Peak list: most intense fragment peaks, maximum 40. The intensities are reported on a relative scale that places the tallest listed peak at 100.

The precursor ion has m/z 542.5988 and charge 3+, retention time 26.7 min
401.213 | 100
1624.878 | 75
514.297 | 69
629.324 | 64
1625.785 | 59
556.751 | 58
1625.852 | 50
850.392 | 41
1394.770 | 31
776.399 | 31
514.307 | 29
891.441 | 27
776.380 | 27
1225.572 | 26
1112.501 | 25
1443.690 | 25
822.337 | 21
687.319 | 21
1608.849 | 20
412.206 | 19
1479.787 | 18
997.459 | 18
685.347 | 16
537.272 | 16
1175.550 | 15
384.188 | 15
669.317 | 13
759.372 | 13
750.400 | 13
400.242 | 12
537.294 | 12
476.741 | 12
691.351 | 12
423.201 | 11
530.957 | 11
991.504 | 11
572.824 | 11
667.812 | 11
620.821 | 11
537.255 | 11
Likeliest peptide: YKKGDEEFDLPQ[Deamidated]R
Match confidence: very likely
Lower-ranked matches: n/a
PTMs: deamidation on Q12
Matched intensity: 49%
Bond coverage: 5 of 12
Labelled peaks:
401.213 | 100 y3
1624.878 | 75 unknown
514.297 | 69 y4
629.324 | 64 y5
1625.785 | 59 parent
556.751 | 58 b9 2+
1625.852 | 50 unknown
850.392 | 41 b7
1394.770 | 31 unknown
776.399 | 31 y6
514.307 | 29 unknown
891.441 | 27 unknown
776.380 | 27 unknown
1225.572 | 26 b10
1112.501 | 25 b9
1443.690 | 25 unknown
822.337 | 21 unknown
687.319 | 21 unknown
1608.849 | 20 unknown
412.206 | 19 unknown
1479.787 | 18 unknown
997.459 | 18 b8
685.347 | 16 unknown
537.272 | 16 unknown
1175.550 | 15 unknown
384.188 | 15 y3-NH3
669.317 | 13 unknown
759.372 | 13 y6-NH3
750.400 | 13 unknown
400.242 | 12 unknown
537.294 | 12 unknown
476.741 | 12 unknown
691.351 | 12 unknown
423.201 | 11 unknown
530.957 | 11 unknown
991.504 | 11 unknown
572.824 | 11 unknown
667.812 | 11 y11 2+
620.821 | 11 unknown
537.255 | 11 unknown

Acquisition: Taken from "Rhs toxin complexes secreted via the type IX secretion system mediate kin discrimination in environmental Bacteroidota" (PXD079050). This sample is of Chryseobacterium nematophagum origin. The sample: material: culture supernatant (secreted proteins); genotype: wild type; time: overnight culture; extract: TCA precipitation. The protein sample was treated with trypsin for digestion. The experiment used timsTOF HT as its mass spectrometer.